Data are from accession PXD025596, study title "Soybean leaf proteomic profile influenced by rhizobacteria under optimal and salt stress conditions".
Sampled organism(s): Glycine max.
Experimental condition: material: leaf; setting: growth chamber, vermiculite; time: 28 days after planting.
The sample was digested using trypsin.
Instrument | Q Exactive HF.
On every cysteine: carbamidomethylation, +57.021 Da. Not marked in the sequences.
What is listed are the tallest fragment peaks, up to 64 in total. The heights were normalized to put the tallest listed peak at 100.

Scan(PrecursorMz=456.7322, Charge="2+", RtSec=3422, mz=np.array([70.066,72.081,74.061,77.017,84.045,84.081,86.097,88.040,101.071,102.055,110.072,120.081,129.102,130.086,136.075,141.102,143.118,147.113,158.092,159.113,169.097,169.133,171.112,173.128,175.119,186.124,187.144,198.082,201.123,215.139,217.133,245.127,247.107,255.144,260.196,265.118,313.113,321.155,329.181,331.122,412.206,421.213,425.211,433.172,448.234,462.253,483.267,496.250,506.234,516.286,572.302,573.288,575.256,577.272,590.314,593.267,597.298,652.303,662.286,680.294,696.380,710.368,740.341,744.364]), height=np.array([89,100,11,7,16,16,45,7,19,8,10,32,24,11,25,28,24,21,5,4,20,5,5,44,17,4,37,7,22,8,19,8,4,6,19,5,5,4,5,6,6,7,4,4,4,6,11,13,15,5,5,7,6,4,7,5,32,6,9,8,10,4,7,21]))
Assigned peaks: Imm-P = 70.07, Imm-T = 74.06, Imm-F = 120.08, Imm-Y = 136.08, a2 = 141.10, y1-NH3 = 158.09, b2 = 169.10, y1 = 175.12, y2-NH3 = 321.16, y7-H2O++ = 412.21, y7++ = 421.21, y3 = 425.21, y4 = 496.25, y5 = 597.30, y6 = 744.36
Proposed sequence: APFTASYR, probability 0.99
Monoisotopic mass: 911.4501 Da
Precursor mass error: -0.3 ppm
Bonds covered: 6 of 7
Likely interfering peptide: RFSDSSVQSDIK, 3+, precursor 456.90. Ions: y1 = 147.11, y2 = 260.20, y4 = 462.25, b4 = 506.23, y5 = 590.31, b5 = 593.27, b6 = 680.29